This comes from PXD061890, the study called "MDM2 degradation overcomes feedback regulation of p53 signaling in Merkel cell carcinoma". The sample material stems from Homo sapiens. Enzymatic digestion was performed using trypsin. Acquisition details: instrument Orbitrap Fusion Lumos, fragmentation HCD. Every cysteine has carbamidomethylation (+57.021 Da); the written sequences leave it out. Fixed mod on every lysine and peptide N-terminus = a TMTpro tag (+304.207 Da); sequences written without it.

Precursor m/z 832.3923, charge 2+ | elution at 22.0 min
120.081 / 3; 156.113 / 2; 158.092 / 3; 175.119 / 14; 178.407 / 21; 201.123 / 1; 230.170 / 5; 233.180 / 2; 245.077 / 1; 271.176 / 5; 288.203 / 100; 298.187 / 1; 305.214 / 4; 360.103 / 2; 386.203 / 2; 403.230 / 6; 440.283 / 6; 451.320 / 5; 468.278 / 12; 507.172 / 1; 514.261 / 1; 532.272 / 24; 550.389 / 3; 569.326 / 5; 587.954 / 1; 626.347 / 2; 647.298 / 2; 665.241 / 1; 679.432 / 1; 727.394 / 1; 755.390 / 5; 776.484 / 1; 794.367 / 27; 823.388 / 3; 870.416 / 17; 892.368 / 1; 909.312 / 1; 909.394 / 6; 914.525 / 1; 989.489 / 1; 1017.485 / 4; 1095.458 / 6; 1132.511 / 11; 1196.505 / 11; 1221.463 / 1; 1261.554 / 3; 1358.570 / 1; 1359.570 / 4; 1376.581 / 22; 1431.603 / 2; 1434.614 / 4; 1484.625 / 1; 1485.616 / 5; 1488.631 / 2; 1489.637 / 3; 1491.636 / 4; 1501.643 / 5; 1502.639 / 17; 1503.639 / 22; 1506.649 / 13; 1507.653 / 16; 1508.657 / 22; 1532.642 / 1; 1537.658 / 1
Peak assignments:
- 175.119: y(1)
- 288.203: y(2)
- 403.230: y(3)
- 532.272: y(4)
- 647.298: y(5)
- 794.367: y(6)
- 909.394: y(7)
- 1095.458: y(9)
- 1196.505: y(10)
- 468.278: b(1)
- 569.326: b(2)
- 626.347: b(3)
- 755.390: b(4)
- 870.416: b(5)
- 1017.485: b(6)
- 1132.511: b(7)
- 1261.554: b(8)
- 1376.581: b(9)
- 158.092: y(1)-NH3
- 271.176: y(2)-NH3
- 386.203: y(3)-NH3
- 514.261: y(4)-H2O
- 892.368: y(7)-NH3
- 1358.570: b(9)-H2O
- 440.283: a(1)
- 727.394: a(4)
- 989.489: a(6)
- 823.388: prec-H2O^2
- 245.077: internal ED
- 360.103: internal DED
- 507.172: internal EDFD
- 120.081: immonium F
- 305.214: intact tag
Assignment: YTGEDFDEDLR [near certain, 99%]
Molecular formula: C66[13C]7H107N15[15N]2O27; Error: +0.2 ppm; From protein: Cytoplasmic dynein 1 heavy chain 1 (DYNC1H1, Q14204); Position in protein: 2967-2977; Species: Homo sapiens; Measured neutral mass: 1662.770 Da